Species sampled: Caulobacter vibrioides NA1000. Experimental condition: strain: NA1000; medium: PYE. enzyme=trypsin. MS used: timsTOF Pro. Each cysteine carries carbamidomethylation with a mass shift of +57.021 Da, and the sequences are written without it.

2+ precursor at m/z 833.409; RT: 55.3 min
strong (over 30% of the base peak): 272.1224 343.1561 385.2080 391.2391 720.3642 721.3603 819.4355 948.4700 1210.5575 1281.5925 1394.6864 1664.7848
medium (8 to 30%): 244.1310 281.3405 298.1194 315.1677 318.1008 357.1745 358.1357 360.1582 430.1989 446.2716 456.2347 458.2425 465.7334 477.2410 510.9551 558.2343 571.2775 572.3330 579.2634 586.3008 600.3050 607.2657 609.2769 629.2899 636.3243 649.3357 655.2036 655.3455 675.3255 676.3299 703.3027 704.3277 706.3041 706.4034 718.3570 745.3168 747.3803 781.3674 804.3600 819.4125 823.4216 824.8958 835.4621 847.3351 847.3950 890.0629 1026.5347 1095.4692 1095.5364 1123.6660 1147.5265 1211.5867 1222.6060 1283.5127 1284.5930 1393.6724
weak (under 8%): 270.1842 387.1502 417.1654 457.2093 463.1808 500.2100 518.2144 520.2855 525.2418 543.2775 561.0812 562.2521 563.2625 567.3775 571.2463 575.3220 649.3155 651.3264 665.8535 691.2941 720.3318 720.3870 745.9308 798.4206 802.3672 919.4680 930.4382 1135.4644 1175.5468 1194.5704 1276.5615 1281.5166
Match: DGVIADFEVAEEMIK
Probability correct: 0.99
Mods: none; Monoisotopic mass: 1664.7967 Da; Matched intensity: 41%; Bond coverage: 11 of 14; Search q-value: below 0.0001; Protein's organism: Caulobacter vibrioides; Measured neutral mass: 1664.803 Da
Interpreted peaks:
244.1310: a3
272.1224: b3
385.2080: b4
391.2391: y3
463.1808: int. ADFE
465.7334: y8-H2O 2+
520.2855: y4
543.2775: a6
571.2775: b6
649.3155: y5
720.3642: y6
747.3803: y13 2+
819.4355: y7
824.8958: p-NH3 2+
847.3950: b8
948.4700: y8
1095.5364: y9
1210.5575: y10
1281.5925: y11
1394.6864: y12